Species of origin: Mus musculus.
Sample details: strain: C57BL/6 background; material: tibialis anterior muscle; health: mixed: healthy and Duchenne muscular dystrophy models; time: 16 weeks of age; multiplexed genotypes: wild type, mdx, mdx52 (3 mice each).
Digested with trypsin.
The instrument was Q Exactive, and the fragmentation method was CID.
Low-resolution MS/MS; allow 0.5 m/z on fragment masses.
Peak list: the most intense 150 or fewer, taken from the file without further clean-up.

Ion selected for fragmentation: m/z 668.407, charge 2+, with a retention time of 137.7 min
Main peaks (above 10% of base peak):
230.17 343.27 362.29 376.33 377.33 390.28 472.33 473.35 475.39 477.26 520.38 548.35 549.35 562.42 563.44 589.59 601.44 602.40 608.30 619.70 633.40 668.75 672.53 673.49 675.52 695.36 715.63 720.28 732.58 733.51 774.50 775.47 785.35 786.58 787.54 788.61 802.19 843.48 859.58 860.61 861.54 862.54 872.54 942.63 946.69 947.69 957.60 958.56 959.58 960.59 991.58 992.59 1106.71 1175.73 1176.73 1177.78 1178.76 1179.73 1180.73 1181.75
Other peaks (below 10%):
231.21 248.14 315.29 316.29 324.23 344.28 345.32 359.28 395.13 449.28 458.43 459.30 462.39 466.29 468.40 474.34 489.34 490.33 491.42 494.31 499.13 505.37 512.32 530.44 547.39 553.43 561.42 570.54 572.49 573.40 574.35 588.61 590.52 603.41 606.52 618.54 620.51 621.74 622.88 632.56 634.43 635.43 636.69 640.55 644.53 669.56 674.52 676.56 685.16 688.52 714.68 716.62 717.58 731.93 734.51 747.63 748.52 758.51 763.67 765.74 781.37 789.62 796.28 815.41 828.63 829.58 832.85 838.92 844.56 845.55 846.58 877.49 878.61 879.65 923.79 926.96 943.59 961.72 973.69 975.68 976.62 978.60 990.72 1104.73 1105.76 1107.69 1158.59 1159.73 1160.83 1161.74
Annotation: 376.33 (y1 +K(tmt)), 475.39 (y2 +V), 562.42 (y3 +S), 675.52 (y4 +L), 788.61 (y5 +L), 859.58 (y6 +A), 946.69 (y7 +S), 390.28 (b1 +(tmt)-C(cam)), 477.26 (b2 +S), 548.35 (b3 +A), 774.50 (b5 +LL), 861.54 (b6 +S), 359.28 (y1-NH3), 843.48 (b6-H2O), 942.63 (b7-H2O), 362.29 (a1), 449.28 (a2), 520.38 (a3), 377.33 (y1 13C), 549.35 (b3 13C), 563.44 (y3 13C), 676.56 (y4 13C), 775.47 (b5 13C), 789.62 (y5 13C), 844.56 (b6-H2O 13C), 860.61 (y6 13C), 943.59 (b7-H2O 13C), 947.69 (y7 13C)
Peptide call: (tmt)-C(cam)SALLSVK(tmt)
Match probability: 0.99
Other contenders: nothing close
PTMs: a TMT 6/10/11-plex tag on the N-terminus, carbamidomethylation on C1 and a TMT 6/10/11-plex tag on K8 | Elemental formula: C53[13C]8H108N12[15N]2O16S | Theoretical neutral mass: 1334.7998 Da | Bond coverage: 7 of 7 | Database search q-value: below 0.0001 | Organism: Mus musculus | Neutral mass: 1334.799 Da